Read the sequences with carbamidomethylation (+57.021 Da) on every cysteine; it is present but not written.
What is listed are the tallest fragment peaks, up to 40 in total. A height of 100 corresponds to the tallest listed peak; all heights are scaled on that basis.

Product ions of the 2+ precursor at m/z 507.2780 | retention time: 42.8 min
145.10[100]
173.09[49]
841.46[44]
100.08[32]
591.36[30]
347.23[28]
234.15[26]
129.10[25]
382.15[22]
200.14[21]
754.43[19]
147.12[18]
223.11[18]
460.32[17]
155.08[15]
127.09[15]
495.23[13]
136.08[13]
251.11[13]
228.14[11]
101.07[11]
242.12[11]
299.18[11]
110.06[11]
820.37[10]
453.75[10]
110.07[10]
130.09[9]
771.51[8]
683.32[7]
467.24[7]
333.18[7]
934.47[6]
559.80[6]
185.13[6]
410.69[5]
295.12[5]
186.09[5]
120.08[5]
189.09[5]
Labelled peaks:
* 147.12 = y1 +K
* 234.15 = y2 +S
* 347.23 = y3 +L
* 460.32 = y4 +I
* 591.36 = y5 +M
* 754.43 = y6 +Y
* 841.46 = y7 +S
* 173.09 = b2 +AT
* 129.10 = y1-H2O
* 130.09 = y1-NH3
* 155.08 = b2-H2O
* 242.12 = b3-H2O
* 145.10 = a2
* 189.09 = internal-TS
* 223.11 = internal-SY-CO
* 251.11 = internal-SY
* 295.12 = internal-YM
* 382.15 = internal-SYM
* 495.23 = internal-SYMI
* 136.08 = imm Y
Candidate sequences: {"ATSYMILSK": 0.99}
Mods: none | Calculated monoisotopic mass: 1012.5263 Da | Precursor error: +14.9 ppm | Backbone bonds with an ion: 7 of 8 | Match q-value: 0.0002

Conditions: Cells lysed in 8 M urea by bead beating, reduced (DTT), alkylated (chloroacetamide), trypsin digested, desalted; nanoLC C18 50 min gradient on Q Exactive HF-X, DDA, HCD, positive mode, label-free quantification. Recorded for this sample: material: bacterial cells; medium: meat simulation medium; time: exponential growth phase. The protease here was trypsin. Peptides were fragmented with HCD and the spectra were recorded on Q Exactive HF-X.